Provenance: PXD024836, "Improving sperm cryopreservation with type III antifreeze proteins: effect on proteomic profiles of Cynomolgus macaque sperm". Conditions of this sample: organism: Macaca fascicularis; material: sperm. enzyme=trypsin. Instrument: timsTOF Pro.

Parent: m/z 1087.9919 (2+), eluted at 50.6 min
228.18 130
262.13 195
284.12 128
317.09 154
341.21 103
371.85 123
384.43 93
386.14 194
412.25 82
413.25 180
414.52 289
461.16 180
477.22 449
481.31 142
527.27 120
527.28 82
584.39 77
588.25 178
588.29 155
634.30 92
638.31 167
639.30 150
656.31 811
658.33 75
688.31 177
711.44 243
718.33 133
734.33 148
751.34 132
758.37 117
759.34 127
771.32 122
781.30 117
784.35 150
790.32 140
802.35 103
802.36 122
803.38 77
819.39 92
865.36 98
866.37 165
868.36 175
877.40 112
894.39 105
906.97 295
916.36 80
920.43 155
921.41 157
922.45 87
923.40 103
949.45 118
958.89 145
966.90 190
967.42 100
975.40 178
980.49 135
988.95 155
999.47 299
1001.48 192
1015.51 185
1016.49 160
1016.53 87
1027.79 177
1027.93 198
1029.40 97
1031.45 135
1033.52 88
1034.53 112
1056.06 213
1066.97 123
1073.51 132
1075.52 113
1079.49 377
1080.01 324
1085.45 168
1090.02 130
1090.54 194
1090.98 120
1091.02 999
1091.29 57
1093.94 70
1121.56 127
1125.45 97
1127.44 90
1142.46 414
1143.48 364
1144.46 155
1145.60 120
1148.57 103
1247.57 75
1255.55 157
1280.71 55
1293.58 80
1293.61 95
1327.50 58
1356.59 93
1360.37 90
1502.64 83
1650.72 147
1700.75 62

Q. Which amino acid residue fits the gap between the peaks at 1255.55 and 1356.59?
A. The spacing comes out at 101.04. That corresponds to threonine (T), residue mass 101.05.

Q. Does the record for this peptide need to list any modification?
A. Modifications to report: none.

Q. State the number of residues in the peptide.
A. Residue count: 18.

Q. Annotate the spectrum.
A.
mz,ion
262.13,y2
477.22,y4
734.33,y6
865.36,y7
1142.46,y9
1255.55,y10
1356.59,y11
1031.45,y17^2
341.21,b3
412.25,b4
527.28,b5
656.31,b6
819.39,b7
920.43,b8
1033.52,b9
588.25,y5-NH3
1125.45,y9-NH3
1502.64,y12-NH3
751.34,y12-H2O^2
638.31,b6-H2O
639.30,b6-NH3
802.36,b7-NH3
1015.51,b9-H2O
1016.49,b9-NH3
1293.61,b11-NH3
1079.49,prec-NH3^2
1034.53,b9+i

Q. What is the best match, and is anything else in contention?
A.
1) LLNADEYTLNYMEQNTDK - 99%

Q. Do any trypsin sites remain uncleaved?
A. There are none.